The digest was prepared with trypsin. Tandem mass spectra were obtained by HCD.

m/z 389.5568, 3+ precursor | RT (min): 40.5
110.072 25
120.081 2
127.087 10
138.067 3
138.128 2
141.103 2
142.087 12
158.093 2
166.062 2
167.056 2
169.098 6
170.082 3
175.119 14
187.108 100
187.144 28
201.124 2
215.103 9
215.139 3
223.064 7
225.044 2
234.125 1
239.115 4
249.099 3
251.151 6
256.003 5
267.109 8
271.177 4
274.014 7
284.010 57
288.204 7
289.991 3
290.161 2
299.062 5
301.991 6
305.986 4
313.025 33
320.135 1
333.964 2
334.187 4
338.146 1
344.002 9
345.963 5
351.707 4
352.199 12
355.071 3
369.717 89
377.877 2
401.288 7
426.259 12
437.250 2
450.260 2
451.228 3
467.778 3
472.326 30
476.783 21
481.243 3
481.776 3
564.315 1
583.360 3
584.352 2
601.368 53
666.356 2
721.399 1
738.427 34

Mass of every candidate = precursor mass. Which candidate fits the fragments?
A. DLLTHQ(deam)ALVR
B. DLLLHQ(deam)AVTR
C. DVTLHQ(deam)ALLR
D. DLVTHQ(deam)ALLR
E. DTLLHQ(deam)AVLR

Candidate C, DVTLHQ(deam)ALLR. Count of matched b and y ions: 1 for A, 2 for B, 10 for C, 7 for D and 2 for E.

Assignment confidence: almost certain, 99%
Assignments: y1 (175.119) | y2 (288.204) | y3 (401.288) | y4 (472.326) | y5 (601.368) | y6 (738.427) | y6^2 (369.717) | y7^2 (426.259) | y8^2 (476.783) | b2 (215.103) | y1-NH3 (158.093) | y2-NH3 (271.177) | y6-NH3 (721.399) | y8-H2O^2 (467.778) | a2 (187.108) | internal TL-CO (187.144) | internal VT (201.124) | internal TL (215.139) | internal HQ(deam)-CO (239.115) | internal LH (251.151) | internal HQ(deam) (267.109) | internal TLH-H2O (334.187) | internal HQ(deam)A (338.146) | internal TLH (352.199) | internal LHQ(deam)A (451.228) | internal TLHQ(deam) (481.243) | H immonium (110.072)